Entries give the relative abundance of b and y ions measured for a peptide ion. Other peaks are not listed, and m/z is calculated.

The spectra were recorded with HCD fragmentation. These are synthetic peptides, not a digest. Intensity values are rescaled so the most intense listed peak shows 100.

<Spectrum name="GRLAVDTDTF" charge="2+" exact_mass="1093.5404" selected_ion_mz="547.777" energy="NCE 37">
<x>166.086 214.130 267.134 327.214 398.251 497.319 612.346 713.394 828.421 929.469</x>
<RelativeIntensity>75 6 19 2 16 23 65 12 100 9</RelativeIntensity>
<assignment>"y(1)" "b(2)" "y(2)" "b(3)" "b(4)" "b(5)" "b(6)" "b(7)" "b(8)" "b(9)"</assignment>
</Spectrum>

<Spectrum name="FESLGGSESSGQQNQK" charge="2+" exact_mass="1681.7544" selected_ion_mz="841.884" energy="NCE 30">
<x>147.113 277.118 364.150 389.214 517.273 603.771 702.353 789.385 876.417 1092.492 1149.513 1206.535 1406.651</x>
<RelativeIntensity>29 45 52 22 21 24 36 31 42 24 33 100 19</RelativeIntensity>
<assignment>"y(1)" "b(2)" "b(3)" "y(3)" "y(4)" "y(12)^2+" "y(6)" "y(7)" "y(8)" "y(10)" "y(11)" "y(12)" "y(14)"</assignment>
</Spectrum>

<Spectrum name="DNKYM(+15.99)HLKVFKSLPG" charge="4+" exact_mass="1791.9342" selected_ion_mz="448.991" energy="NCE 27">
<x>173.092 230.077 286.176 324.689 334.639 349.508 358.172 375.897 403.169 424.909 431.553 438.271 459.711 474.252 479.264 494.813 501.303 503.262 521.235 521.962 523.758 540.957 559.976 563.343 573.292 636.860 646.826 648.372 668.271 710.874 718.392 747.440 754.390 805.330 875.535 918.414</x>
<RelativeIntensity>100 6 1 1 1 1 2 2 4 1 2 2 3 7 7 4 5 8 3 19 6 39 9 7 3 1 4 5 1 9 2 1 6 2 1 1</RelativeIntensity>
<assignment>"y(2)" "b(2)" "y(3)" "y(6)^2+" "b(5)^2+" "b(8)^3+" "b(3)" "y(10)^3+" "b(6)^2+" "y(11)^3+" "b(10)^3+" "y(8)^2+" "b(7)^2+" "b(11)^3+" "y(12)^3+" "y(9)^2+" "y(5)" "b(12)^3+" "b(4)" "y(13)^3+" "b(8)^2+" "b(13)^3+" "y(14)^3+" "y(10)^2+" "b(9)^2+" "y(11)^2+" "b(10)^2+" "y(6)" "b(5)" "b(11)^2+" "y(12)^2+" "y(7)" "b(12)^2+" "b(6)" "y(8)" "b(7)"</assignment>
</Spectrum>

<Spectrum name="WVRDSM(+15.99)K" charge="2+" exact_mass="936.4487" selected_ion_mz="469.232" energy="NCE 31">
<x>147.113 286.155 294.148 376.192 381.180 442.256 557.283 644.315 751.377 791.350</x>
<RelativeIntensity>100 9 7 6 30 6 94 38 29 65</RelativeIntensity>
<assignment>"y(1)" "b(2)" "y(2)" "y(6)^2+" "y(3)" "b(3)" "b(4)" "b(5)" "y(6)" "b(6)"</assignment>
</Spectrum>

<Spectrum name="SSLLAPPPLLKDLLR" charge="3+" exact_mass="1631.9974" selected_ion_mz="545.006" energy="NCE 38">
<x>175.119 288.155 401.239 401.287 484.319 516.314 532.845 569.329 644.409 666.382 757.493 870.577 967.630 1064.683</x>
<RelativeIntensity>18 5 9 21 37 16 100 14 13 5 21 10 48 60</RelativeIntensity>
<assignment>"y(1)" "b(3)" "b(4)" "y(3)" "y(8)^2+" "y(4)" "y(9)^2+" "b(6)" "y(5)" "b(7)" "y(6)" "y(7)" "y(8)" "y(9)"</assignment>
</Spectrum>